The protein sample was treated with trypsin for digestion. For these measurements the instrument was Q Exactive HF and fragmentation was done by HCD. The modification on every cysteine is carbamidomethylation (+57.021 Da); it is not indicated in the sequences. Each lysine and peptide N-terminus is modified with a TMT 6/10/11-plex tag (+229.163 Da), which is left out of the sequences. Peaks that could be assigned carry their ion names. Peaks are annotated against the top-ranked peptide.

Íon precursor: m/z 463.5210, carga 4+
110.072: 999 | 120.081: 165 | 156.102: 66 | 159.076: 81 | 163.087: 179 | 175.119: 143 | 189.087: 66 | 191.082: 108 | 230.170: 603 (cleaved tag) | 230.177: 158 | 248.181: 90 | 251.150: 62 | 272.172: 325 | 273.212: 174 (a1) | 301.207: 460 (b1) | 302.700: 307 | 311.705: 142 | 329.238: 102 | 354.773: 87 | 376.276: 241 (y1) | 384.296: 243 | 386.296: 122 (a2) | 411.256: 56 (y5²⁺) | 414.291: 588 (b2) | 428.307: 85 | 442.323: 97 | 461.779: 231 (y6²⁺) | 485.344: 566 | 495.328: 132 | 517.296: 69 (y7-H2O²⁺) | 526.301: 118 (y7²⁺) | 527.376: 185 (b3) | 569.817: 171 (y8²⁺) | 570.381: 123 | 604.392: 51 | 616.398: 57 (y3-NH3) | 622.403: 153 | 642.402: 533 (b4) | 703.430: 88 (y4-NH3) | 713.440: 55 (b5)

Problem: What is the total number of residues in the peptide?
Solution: Peptide length = 13 residues.

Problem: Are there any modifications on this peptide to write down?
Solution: No, none to report.

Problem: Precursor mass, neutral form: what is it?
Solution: 1850.055 Da, the result of (m/z minus 1.00728) times 4.

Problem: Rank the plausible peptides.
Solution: ALLDASETTSTRK
Probability correct: 99%

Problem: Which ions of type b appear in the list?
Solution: b1, b2, b3, b4 and b5.

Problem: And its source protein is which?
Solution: E3 ubiquitin/ISG15 ligase TRIM25 (TRIM25, Q14258), residues 250 to 262.

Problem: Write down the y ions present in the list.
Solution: y1, y5, y6, y7 and y8.

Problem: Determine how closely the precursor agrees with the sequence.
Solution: The m/z should be 463.5201 in theory, so the error is +1.8 ppm.